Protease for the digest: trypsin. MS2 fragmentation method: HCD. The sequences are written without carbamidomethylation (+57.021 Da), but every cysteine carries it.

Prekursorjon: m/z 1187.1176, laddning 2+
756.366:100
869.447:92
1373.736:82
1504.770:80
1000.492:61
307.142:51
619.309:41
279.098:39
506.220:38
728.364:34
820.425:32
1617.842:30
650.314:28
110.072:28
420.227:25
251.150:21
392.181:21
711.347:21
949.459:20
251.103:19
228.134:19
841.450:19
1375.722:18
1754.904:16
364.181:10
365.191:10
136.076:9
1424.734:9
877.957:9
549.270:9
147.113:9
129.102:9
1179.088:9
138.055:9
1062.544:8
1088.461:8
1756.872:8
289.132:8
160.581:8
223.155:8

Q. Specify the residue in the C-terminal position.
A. That is lysine (K).

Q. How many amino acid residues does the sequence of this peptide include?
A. The peptide has 20 residues.

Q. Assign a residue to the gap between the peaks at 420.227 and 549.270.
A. gap=129.043; residue=glutamate (E); residue mass=129.043

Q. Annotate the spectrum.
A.
147.113  y1+
307.142  y2+
420.227  y3+
549.270  y4+
650.314  y5+
820.425  y7+
949.459  y8+
1062.544  y9+
1373.736  y12+
1504.770  y13+
1617.842  y14+
1754.904  y15+
877.957  y15++
279.098  b2+
392.181  b3+
506.220  b4+
619.309  b5+
756.366  b6+
869.447  b7+
1000.492  b8+
1424.734  b12+
129.102  y1-H2O+
289.132  y2-H2O+
251.103  a2+
364.181  a3+
841.450  a7+
223.155  int LH-CO
228.134  int LN
251.150  int LH
365.191  int NLH
110.072  imm H
136.076  imm Y

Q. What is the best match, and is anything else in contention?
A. DYLNLHIMPTLLEGLTELCK
Assignment confidence: 99%

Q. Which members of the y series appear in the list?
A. y1, y2, y3, y4, y5, y7, y8, y9, y12, y13, y14 and y15.

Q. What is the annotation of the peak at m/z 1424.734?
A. The identity of the m/z 1424.734 peak is b12+: the first 12 residues (DYLNLHIMPTLL), charge 1+.

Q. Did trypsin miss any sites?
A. Zero.

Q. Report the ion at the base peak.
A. Peak at m/z 756.366, assigned b6+: the first 6 residues (DYLNLH), charge 1+.